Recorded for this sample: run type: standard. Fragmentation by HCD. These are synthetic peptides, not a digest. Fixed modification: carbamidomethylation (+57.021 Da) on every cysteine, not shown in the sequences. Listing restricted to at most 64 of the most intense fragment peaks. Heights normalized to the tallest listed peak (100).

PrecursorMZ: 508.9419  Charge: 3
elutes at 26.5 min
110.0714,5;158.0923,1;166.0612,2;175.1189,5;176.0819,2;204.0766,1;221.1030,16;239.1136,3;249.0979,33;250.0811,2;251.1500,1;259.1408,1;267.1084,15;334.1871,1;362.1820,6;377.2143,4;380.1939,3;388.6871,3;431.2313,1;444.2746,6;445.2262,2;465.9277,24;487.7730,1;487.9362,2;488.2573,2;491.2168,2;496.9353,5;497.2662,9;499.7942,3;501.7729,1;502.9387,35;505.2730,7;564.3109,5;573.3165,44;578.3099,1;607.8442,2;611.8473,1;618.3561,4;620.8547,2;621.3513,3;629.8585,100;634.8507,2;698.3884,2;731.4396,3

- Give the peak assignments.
  imm(H): 110.0714
y1-NH3: 158.0923
y1: 175.1189
a2: 239.1136
b2-H2O: 249.0979
internal-HL: 251.1500
y2-NH3: 259.1408
b2: 267.1084
b3-H2O: 362.1820
y3: 377.2143
b3: 380.1939
b6-H2O^2+: 388.6871
y7^2+: 444.2746
b7-H2O^2+: 445.2262
y11^3+: 465.9277
y8-H2O^2+: 499.7942
b8-H2O^2+: 501.7729
parent-H2O^3+: 502.9387
y4: 505.2730
y9-H2O^2+: 564.3109
y9^2+: 573.3165
y5: 618.3561
y10-H2O^2+: 620.8547
y10-NH3^2+: 621.3513
y10^2+: 629.8585
y11^2+: 698.3884
y6: 731.4396

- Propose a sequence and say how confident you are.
  EHLEERLLQTTR
ID confidence: confident